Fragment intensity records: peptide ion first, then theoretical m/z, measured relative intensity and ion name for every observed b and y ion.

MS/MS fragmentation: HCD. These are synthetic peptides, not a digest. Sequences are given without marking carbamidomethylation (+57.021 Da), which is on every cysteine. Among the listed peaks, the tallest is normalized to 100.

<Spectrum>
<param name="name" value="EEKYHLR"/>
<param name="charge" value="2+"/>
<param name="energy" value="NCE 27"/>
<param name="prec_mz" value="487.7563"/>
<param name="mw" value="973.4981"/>
<mzs>175.119 259.092 288.203 358.714 387.187 423.235 425.262 550.251 588.325 716.420 800.394</mzs>
<intensities>32 11 29 68 3 32 77 9 100 39 5</intensities>
<ann>"y1" "b2" "y2" "y5++" "b3" "y6++" "y3" "b4" "y4" "y5" "b6"</ann>
</Spectrum>

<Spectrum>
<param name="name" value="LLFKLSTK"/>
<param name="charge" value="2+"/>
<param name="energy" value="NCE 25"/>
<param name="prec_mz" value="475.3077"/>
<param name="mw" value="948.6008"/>
<mzs>147.113 227.175 248.160 335.193 362.224 374.244 418.766 448.277 576.372 615.423 702.455 723.440 803.503 836.524</mzs>
<intensities>6 32 2 4 20 2 26 8 14 2 2 100 4 14</intensities>
<ann>"y1" "b2" "y2" "y3" "y6++" "b3" "y7++" "y4" "y5" "b5" "b6" "y6" "b7" "y7"</ann>
</Spectrum>

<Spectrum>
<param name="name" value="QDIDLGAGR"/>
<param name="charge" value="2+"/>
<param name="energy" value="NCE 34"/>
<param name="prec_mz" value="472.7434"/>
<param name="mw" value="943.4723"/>
<mzs>175.119 232.140 244.093 303.178 357.177 360.199 472.204 473.283 588.310 701.394 816.421</mzs>
<intensities>12 10 21 10 7 100 1 99 81 38 18</intensities>
<ann>"y1" "y2" "b2" "y3" "b3" "y4" "b4" "y5" "y6" "y7" "y8"</ann>
</Spectrum>

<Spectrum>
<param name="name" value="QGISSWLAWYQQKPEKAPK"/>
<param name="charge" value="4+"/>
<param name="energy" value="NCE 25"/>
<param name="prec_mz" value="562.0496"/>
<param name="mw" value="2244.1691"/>
<mzs>147.113 186.087 244.166 299.171 315.203 406.228 443.298 468.254 473.235 491.933 527.306 529.628 591.654 608.838 620.665 649.676 659.315 668.011 669.393 700.362 701.878 706.377 737.396 772.399 793.938 797.488 843.436 886.978 974.010 1029.515 1053.605</mzs>
<intensities>4 1 6 2 2 2 1 13 3 14 7 7 2 48 4 6 20 1 5 2 68 2 100 6 27 2 5 2 2 1 2</intensities>
<ann>"y1" "b2" "y2" "b3" "y3" "y10+++" "y4" "y11+++" "b5" "y12+++" "y9++" "y13+++" "y14+++" "y10++" "y15+++" "y16+++" "b6" "b17+++" "y6" "b18+++" "y11++" "y18+++" "y12++" "b7" "y13++" "y7" "b8" "y14++" "y16++" "b9" "y9"</ann>
</Spectrum>

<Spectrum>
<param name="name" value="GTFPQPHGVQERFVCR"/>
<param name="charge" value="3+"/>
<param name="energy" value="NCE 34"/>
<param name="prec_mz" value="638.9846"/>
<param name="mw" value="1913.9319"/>
<mzs>159.076 175.119 335.150 547.282 575.793 581.286 644.322 692.849 737.388 756.878 805.404 878.939</mzs>
<intensities>3 8 1 1 11 3 10 100 1 6 51 3</intensities>
<ann>"b2" "y1" "y2" "y8++" "y9++" "y4" "y10++" "y11++" "y5" "y12++" "y13++" "y14++"</ann>
</Spectrum>